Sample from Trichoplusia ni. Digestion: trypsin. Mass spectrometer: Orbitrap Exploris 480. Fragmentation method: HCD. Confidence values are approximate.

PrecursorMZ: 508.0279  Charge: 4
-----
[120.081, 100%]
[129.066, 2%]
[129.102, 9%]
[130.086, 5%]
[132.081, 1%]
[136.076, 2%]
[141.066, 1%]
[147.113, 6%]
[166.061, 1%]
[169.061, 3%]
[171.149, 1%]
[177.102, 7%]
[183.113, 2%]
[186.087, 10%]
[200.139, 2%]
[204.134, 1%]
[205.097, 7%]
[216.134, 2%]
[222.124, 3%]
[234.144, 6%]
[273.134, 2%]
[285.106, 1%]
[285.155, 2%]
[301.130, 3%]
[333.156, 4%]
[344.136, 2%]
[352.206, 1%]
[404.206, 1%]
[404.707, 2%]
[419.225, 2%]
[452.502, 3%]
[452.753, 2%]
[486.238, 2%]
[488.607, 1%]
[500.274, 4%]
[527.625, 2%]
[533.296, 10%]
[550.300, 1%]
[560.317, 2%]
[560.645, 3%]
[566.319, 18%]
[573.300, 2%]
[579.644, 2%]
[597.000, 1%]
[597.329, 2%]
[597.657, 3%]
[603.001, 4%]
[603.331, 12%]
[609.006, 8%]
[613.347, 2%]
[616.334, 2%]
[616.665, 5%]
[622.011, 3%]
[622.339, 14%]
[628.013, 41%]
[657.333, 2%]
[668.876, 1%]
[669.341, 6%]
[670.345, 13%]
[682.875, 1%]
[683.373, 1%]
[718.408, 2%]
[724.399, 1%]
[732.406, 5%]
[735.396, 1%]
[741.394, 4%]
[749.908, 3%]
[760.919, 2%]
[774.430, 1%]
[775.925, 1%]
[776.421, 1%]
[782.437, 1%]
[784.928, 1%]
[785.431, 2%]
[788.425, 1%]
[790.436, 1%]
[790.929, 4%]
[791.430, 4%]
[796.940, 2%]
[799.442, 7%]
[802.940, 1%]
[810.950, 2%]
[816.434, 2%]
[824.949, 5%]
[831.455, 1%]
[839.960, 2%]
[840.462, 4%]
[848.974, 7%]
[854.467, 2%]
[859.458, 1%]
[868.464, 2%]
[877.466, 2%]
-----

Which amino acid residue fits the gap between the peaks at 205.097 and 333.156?
Delta = 128.059; match: glutamine (Q) (residue mass 128.059).

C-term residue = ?
K, that is, lysine.

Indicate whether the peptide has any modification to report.
No.

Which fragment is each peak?
- 147.113: y1
- 234.144: y2
- 419.225: y4
- 657.333: y6
- 749.908: y13(2+)
- 500.274: y13(3+)
- 799.442: y14(2+)
- 533.296: y14(3+)
- 848.974: y15(2+)
- 566.319: y15(3+)
- 609.006: y16(3+)
- 628.013: y17(3+)
- 205.097: b2
- 333.156: b3
- 129.102: y1-H2O
- 130.086: y1-NH3
- 216.134: y2-H2O
- 741.394: y13-NH3(2+)
- 790.436: y14-H2O(2+)
- 790.929: y14-NH3(2+)
- 840.462: y15-NH3(2+)
- 796.940: b14-H2O(2+)
- 177.102: a2
- 186.087: GQ internal
- 285.155: GQV internal
- 120.081: imm(F)
- 791.430: y14-NH3(2+) isotope

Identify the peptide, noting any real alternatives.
{"FGQVVSTRILRDTHGQSK": "99%"}

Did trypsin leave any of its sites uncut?
2 skipped, after R8 and R11.